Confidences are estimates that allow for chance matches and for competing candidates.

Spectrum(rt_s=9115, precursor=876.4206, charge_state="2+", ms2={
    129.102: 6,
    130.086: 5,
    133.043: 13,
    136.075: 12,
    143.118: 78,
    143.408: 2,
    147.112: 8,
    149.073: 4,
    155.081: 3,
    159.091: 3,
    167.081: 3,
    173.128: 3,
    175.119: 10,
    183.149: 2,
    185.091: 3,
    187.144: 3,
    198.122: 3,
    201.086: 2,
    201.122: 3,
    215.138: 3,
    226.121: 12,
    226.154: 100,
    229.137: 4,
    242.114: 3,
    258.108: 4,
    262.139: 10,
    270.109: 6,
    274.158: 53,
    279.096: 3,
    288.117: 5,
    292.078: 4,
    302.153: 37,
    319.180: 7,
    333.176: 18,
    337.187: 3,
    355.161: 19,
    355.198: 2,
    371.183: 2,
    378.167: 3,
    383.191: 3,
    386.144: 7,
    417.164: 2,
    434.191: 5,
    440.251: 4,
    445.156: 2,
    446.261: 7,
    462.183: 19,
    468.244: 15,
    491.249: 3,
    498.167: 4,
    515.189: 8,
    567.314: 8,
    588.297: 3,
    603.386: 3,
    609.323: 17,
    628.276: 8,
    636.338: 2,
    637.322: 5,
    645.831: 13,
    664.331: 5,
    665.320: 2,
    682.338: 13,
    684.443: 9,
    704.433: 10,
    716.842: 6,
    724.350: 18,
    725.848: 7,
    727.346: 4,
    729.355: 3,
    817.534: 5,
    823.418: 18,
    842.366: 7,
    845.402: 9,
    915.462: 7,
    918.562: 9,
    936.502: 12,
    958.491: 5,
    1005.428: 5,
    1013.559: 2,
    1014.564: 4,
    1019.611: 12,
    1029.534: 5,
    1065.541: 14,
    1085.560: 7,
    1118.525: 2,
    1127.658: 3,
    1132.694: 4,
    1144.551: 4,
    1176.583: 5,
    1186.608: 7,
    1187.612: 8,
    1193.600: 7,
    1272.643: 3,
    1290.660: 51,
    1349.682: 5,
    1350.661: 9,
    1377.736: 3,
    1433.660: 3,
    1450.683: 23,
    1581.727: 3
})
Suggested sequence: (+57.02)-LMC(+57.02)PQEIVDYIADK - 65% / LM(+57.02)C(+57.02)PQEIVDYIADK - 5%
The peaks do not settle the modification site.
Measured neutral mass: 1750.827 Da
Peak labels (first sequence): y1-H2O (129.102) | y1-NH3 (130.086) | immonium C(cam) (133.043) | immonium Y (136.075) | a1 (143.118) | y1 (147.112) | int QE (258.108) | y2 (262.139) | a2 (274.158) | int DY (279.096) | int MC(+57.02) (292.078) | b2 (302.153) | y3 (333.176) | int PQE (355.161) | int VDY (378.167) | a3 (434.191) | y4 (446.261) | b3 (462.183) | int PQEI (468.244) | int IVDY (491.249) | int C(+57.02)PQE (515.189) | int PQEIV (567.314) | y10-H2O 2+ (588.297) | y5 (609.323) | y11-NH3 2+ (637.322) | y11 2+ (645.831) | int PQEIVD (682.338) | y12-H2O 2+ (716.842) | y6 (724.350) | y12 2+ (725.848) | y7 (823.418) | y8 (936.502) | y9 (1065.541) | y10-NH3 (1176.583) | y10 (1193.600) | y11-H2O (1272.643) | y11 (1290.660) | y12-NH3 (1433.660) | y12 (1450.683) | y13 (1581.727)

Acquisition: The biological material was derived from Mus musculus. Sample conditions: genotype: wild type. The proteins had been digested by trypsin. Spectra from Q Exactive Plus, fragmentation method HCD.